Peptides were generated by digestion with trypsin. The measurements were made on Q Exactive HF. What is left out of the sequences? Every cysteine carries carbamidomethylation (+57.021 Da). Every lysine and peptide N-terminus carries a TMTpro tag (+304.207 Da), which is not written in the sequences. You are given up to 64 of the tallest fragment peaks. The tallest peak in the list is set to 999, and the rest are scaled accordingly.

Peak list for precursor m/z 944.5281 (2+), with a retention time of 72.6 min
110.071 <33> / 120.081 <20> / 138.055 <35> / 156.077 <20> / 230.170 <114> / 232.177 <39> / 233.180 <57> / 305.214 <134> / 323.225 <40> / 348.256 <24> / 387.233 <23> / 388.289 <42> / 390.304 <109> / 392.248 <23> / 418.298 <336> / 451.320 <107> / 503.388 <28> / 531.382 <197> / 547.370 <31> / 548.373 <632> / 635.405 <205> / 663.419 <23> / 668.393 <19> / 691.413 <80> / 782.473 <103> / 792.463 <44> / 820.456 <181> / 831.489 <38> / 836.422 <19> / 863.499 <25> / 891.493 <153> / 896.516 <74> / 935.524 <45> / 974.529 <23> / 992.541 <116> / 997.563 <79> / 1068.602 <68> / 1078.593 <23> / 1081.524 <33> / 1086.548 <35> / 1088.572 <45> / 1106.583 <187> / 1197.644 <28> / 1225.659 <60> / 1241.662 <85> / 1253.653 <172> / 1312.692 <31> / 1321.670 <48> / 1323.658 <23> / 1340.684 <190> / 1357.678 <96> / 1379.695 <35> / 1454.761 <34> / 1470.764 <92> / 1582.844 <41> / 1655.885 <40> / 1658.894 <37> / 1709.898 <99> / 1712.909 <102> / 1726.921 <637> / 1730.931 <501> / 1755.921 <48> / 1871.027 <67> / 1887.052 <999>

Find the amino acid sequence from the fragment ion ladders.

Precursor record: m/z 944.5281 | charge 2+ | neutral mass 1887.042 Da.

The y ladder begins at 19.018 (water plus a proton) and is read from the C-terminus:
y1 451.320: +432.302 = K(+304.21)
y2 548.373: +97.053 = P
y3 635.405: +87.032 = S
y4 782.473: +147.068 = F
y5 896.516: +114.043 = N
y6 997.563: +101.047 = T
y7 1068.602: +71.039 = A
y8 1197.644: +129.042 = E
y9 1357.678: +160.034 = C(+57.02)
y10 1470.764: +113.086 = L/I
How far from the last y ion to MH+? 417.28 = L/I with the terminal +304.21

b ions: N-terminus first, starting mass one proton (1.007):
b1 418.298: +417.291 = L/I with the terminal +304.21
b2 531.382: +113.084 = L/I
b3 691.413: +160.031 = C(+57.02)
b4 820.456: +129.043 = E
b5 891.493: +71.037 = A
b6 992.541: +101.048 = T
b7 1106.583: +114.042 = N
b8 1253.653: +147.070 = F
b9 1340.684: +87.031 = S
Subtracting water and the last b ion from MH+: 529.35 = a gap consistent with K(+304.21) + P

With a calculated mass of 1887.042 Da, LICEATNFSPK is the matched peptide. Telling L from I takes more than these masses.

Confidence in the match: 0.99
Ion assignments: immonium F 120.081 | intact tag 305.214 | a1 390.304 | b1 418.298 | y1 451.320 | a2 503.388 | b2 531.382 | y2 548.373 | y3 635.405 | a3 663.419 | b3 691.413 | y4 782.473 | a4 792.463 | b4 820.456 | a5 863.499 | b5 891.493 | y5 896.516 | precursor-H2O²⁺ 935.524 | b6-H2O 974.529 | b6 992.541 | y6 997.563 | y7 1068.602 | a7 1078.593 | b7-H2O 1088.572 | b7 1106.583 | y8 1197.644 | a8 1225.659 | b8 1253.653 | a9 1312.692 | b9-NH3 1323.658 | b9 1340.684 | y9 1357.678 | y10 1470.764